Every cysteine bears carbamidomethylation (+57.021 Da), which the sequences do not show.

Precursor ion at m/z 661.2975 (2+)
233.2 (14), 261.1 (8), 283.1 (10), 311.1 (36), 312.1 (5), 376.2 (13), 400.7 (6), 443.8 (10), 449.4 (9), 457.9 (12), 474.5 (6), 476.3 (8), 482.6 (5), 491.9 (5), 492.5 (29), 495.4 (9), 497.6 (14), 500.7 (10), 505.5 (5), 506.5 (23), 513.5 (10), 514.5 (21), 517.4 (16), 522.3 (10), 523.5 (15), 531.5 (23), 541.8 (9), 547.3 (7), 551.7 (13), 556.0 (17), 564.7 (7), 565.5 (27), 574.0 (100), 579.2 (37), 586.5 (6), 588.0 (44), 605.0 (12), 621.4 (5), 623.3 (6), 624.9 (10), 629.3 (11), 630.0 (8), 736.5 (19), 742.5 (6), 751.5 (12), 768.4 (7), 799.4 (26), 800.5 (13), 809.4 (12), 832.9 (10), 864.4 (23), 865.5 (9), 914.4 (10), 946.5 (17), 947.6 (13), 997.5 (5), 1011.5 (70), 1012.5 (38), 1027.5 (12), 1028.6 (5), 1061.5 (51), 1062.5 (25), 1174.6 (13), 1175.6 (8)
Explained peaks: 1011.5 -> b8+; 1061.5 -> y8+; 588.0 -> b9++; 1012.5 -> b8+ 13C; 311.1 -> y2+; 799.4 -> y6+; 1062.5 -> y8+ 13C; 531.5 -> y8++; 864.4 -> b7+; 736.5 -> b6+; 946.5 -> y7+; 233.2 -> a2+; 800.5 -> y6+ 13C; 1174.6 -> b9+; 376.2 -> b3+; 605.0 -> y9++; 865.5 -> b7+ 13C; 495.4 -> a4+; 261.1 -> b2+; 1175.6 -> b9+ 13C; 742.5 -> y5+; 586.5 -> y4+
Assignment: LFDM[+15.9949]GRQFYE, probability 0.99
Mods: oxidation on M4; Formula: C60H84N14O18S; Calculated mass: 1320.5809 Da; Precursor mass error: -0.3 ppm; Share of listed intensity explained: 46%; Bond coverage: 9 of 9; Source protein: Acid phosphatase (pho1, P08091); Protein's organism: Schizosaccharomyces pombe; Measured neutral mass: 1320.580 Da; Order not fixed by the main ion series: none

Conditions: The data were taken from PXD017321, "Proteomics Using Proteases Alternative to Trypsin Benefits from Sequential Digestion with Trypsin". Sample organism: Schizosaccharomyces pombe OY26. Spectra were acquired by CID fragmentation; the instrument was LTQ Orbitrap Elite. Fragments were measured at unit resolution, so match them within 0.5 m/z.